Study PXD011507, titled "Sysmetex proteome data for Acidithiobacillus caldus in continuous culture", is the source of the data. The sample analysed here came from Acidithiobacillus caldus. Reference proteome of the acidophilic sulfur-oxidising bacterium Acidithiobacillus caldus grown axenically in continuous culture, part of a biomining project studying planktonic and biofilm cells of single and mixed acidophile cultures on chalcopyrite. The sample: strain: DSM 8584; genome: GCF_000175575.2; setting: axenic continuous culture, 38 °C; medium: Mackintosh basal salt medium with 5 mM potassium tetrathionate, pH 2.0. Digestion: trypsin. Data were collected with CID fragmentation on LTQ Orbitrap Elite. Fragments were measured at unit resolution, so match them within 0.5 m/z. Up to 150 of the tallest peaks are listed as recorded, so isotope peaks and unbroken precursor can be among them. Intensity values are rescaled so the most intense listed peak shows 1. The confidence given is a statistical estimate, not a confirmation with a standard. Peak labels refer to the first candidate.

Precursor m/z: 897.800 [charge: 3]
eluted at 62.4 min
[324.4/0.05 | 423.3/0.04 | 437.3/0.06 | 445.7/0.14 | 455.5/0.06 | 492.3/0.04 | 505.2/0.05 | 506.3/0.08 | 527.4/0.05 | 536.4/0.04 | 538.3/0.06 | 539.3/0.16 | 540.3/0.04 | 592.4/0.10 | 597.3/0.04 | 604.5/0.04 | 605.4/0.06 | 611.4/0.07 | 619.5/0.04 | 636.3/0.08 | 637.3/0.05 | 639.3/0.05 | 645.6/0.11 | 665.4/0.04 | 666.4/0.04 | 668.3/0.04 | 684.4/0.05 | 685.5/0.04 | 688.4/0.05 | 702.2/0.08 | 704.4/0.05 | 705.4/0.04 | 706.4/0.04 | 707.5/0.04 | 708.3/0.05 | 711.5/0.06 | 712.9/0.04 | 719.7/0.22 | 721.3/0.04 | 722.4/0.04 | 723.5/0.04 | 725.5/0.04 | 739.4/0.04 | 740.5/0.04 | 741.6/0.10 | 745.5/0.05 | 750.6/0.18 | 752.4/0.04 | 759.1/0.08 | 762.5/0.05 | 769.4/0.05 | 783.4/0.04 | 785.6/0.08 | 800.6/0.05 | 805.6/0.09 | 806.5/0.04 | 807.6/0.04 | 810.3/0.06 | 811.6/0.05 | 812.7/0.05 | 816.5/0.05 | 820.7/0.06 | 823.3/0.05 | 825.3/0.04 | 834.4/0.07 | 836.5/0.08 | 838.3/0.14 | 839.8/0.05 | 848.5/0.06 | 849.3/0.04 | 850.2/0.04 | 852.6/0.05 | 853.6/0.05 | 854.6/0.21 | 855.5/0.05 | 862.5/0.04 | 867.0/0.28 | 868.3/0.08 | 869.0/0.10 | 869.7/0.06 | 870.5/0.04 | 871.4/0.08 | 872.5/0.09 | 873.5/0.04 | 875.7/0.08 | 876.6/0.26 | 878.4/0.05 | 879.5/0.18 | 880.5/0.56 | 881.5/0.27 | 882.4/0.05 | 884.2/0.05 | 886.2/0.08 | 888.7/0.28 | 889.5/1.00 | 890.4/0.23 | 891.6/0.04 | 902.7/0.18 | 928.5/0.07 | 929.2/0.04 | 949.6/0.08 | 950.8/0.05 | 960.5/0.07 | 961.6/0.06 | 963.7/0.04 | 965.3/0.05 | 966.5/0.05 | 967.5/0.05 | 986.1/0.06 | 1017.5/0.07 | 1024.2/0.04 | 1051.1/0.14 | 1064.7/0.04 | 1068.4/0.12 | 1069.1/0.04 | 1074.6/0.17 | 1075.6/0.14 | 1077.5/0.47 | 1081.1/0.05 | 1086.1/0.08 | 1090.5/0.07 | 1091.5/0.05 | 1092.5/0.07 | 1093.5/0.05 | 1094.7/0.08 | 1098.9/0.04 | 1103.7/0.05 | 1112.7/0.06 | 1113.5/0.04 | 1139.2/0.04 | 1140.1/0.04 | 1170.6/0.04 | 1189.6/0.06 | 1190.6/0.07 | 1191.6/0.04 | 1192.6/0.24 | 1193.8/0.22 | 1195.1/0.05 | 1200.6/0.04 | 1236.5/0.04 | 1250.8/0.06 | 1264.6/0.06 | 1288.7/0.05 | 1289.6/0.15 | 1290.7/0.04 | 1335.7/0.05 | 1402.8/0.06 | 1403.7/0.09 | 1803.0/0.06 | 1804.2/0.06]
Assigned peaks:
mz,ion
592.4,y_6
721.3,y_7
889.5,y_9
445.7,y_9 2+
960.5,y_10
1017.5,y_11
1074.6,y_12
750.6,y_16 2+
1077.5,y_22 2+
539.3,b_6
707.5,b_8
836.5,b_9
949.6,b_10
1064.7,b_11
1192.6,b_12
838.3,b_17 2+
1803.0,b_19
741.6,y_16-H2O 2+
805.6,y_17-H2O 2+
636.3,b_7 or y_14-H2O 2+
645.6,y_14 2+ or b_13 2+
540.3,b_6 iso1
890.4,y_9 iso1
950.8,b_10 iso1
1075.6,y_12 iso1
Possible identities:
1) LLGLAAPAELDQPISQGGAPAEAGGTMR	90%
Mods: none
Formula: C115H191N33O39S
From protein: Glycoside hydrolase (BAE27_08795, A0A1E7YM71)
Location: 534-561
Species: Acidithiobacillus caldus
Precursor neutral mass: 2690.378 Da